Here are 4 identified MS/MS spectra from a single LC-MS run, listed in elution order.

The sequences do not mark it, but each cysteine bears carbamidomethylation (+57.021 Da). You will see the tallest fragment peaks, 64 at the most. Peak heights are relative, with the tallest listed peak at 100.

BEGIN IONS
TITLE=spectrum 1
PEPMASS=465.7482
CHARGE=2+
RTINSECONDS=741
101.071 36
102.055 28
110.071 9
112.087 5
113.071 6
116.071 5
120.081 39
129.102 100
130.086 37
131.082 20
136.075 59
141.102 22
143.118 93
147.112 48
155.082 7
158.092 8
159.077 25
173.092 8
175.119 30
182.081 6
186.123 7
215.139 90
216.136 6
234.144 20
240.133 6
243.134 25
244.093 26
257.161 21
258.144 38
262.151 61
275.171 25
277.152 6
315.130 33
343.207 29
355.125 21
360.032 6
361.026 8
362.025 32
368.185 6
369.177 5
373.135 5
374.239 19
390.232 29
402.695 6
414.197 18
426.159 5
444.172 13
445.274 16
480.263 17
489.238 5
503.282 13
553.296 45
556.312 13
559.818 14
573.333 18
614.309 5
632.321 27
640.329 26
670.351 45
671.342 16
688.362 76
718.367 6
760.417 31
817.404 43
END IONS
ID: LEDQAVQK, 98%
Calculated monoisotopic mass: 929.4818 Da
Intensity explained: 49%
Order not shown by the fragments: none
Interpreted peaks:
- 101.071: Q immonium
- 102.055: E immonium
- 129.102: y1-H2O
- 130.086: y1-NH3
- 147.112: y1
- 215.139: a2
- 243.134: b2
- 257.161: y2-H2O
- 258.144: y2-NH3
- 275.171: y2
- 315.130: int. DQA
- 355.125: int. EDQ-H2O
- 373.135: int. EDQ
- 374.239: y3
- 414.197: int. DQAV
- 444.172: int. EDQA
- 445.274: y4
- 556.312: y5-NH3
- 573.333: y5
- 670.351: y6-H2O
- 688.362: y6
- 817.404: y7

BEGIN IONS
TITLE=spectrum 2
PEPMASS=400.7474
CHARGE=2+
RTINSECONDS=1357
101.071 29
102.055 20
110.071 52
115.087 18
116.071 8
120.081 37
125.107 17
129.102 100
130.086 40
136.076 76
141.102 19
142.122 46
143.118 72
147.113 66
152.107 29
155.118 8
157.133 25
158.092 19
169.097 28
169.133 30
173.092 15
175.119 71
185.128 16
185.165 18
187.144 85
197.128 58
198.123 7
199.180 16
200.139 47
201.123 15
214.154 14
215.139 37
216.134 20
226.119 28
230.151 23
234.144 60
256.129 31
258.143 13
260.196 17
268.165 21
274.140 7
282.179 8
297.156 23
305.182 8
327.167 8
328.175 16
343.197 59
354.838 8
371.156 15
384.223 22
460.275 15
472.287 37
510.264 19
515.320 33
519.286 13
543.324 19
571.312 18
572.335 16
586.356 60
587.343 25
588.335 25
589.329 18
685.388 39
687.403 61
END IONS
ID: LTALPASK, 90%
Calculated monoisotopic mass: 799.4804 Da
Intensity explained: 37%
Order not shown by the fragments: L4-P5
Interpreted peaks:
- 129.102: y1-H2O
- 130.086: y1-NH3
- 147.113: y1
- 187.144: a2
- 197.128: b2-H2O
- 215.139: b2
- 216.134: y2-H2O
- 234.144: y2
- 256.129: int. PAS
- 268.165: b3-H2O
- 282.179: int. ALP
- 305.182: y3
- 384.223: y4-H2O
- 515.320: y5
- 586.356: y6
- 687.403: y7

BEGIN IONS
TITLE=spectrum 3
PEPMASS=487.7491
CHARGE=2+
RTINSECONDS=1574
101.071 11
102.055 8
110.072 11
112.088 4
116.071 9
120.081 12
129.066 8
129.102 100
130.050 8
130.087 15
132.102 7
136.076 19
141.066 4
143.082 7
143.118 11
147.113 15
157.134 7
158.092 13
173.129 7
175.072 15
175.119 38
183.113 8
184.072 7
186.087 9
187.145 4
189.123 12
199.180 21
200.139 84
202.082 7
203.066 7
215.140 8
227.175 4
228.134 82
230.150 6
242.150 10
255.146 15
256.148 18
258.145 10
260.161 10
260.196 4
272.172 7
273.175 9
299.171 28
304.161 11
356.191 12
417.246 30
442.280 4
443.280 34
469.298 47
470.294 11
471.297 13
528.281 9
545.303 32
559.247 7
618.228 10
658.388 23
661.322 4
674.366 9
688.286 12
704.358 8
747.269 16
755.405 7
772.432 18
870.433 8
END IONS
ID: DSNLQLER, 95%
Calculated monoisotopic mass: 973.4829 Da
Intensity explained: 22%
Order not shown by the fragments: D1-S2
Interpreted peaks:
- 101.071: Q immonium
- 102.055: E immonium
- 112.088: R-NH3 immonium
- 158.092: y1-NH3
- 175.072: a2
- 175.119: y1
- 203.066: b2
- 304.161: y2
- 417.246: y3
- 528.281: y4-NH3
- 545.303: y4
- 658.388: y5
- 755.405: y6-NH3
- 772.432: y6

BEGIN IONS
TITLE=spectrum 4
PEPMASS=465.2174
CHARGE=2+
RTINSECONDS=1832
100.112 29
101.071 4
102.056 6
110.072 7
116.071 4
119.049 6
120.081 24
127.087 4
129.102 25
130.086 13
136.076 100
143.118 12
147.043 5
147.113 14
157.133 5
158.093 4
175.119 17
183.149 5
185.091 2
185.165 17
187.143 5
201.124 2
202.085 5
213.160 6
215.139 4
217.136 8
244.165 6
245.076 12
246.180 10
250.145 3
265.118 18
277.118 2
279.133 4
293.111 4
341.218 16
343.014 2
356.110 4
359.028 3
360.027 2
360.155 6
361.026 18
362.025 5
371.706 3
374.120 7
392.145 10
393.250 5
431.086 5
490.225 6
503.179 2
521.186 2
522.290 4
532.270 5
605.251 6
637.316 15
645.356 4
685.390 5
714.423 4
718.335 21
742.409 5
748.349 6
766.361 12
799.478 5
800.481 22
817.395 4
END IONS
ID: YEDEFVK, 99%
Calculated monoisotopic mass: 928.4178 Da
Intensity explained: 46%
Order not shown by the fragments: none
Interpreted peaks:
- 102.056: E immonium
- 120.081: F immonium
- 129.102: y1-H2O
- 130.086: y1-NH3
- 136.076: Y immonium
- 147.113: y1
- 246.180: y2
- 265.118: a2
- 293.111: b2
- 356.110: int. EDE-H2O
- 374.120: int. EDE
- 392.145: int. DEF
- 393.250: y3
- 521.186: int. EDEF
- 522.290: y4
- 637.316: y5
- 748.349: y6-H2O
- 766.361: y6

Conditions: Proteins were cut into peptides with trypsin. Which instrument and fragmentation? Q Exactive and HCD.